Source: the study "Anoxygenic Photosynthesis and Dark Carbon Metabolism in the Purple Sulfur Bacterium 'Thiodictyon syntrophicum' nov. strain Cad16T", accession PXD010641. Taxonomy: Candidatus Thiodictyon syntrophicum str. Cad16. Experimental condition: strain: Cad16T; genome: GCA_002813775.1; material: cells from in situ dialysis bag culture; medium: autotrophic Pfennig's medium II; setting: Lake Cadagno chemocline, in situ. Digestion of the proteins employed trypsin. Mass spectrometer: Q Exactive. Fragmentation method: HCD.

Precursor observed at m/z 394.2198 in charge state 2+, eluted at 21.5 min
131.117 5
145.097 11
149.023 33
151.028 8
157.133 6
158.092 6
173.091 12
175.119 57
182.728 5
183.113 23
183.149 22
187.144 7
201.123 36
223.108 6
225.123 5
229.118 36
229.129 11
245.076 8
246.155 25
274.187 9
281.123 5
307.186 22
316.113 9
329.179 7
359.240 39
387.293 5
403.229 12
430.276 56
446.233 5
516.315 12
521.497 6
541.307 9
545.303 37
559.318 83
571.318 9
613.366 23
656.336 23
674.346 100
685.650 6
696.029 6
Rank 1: LDEAIAR, probability 0.99
Formula: C33H58N10O12
Calculated mass: 786.4236 Da
Share of listed intensity explained: 62%
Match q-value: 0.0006
Order not shown by the fragments: none
Fragment ions: 158.092 (y1-NH3) | 175.119 (y1) | 201.123 (a2) | 229.118 (b2) | 229.129 (y2-NH3) | 245.076 (internal DE) | 246.155 (y2) | 316.113 (internal DEA) | 359.240 (y3) | 430.276 (y4) | 541.307 (y5-H2O) | 559.318 (y5) | 656.336 (y6-H2O) | 674.346 (y6)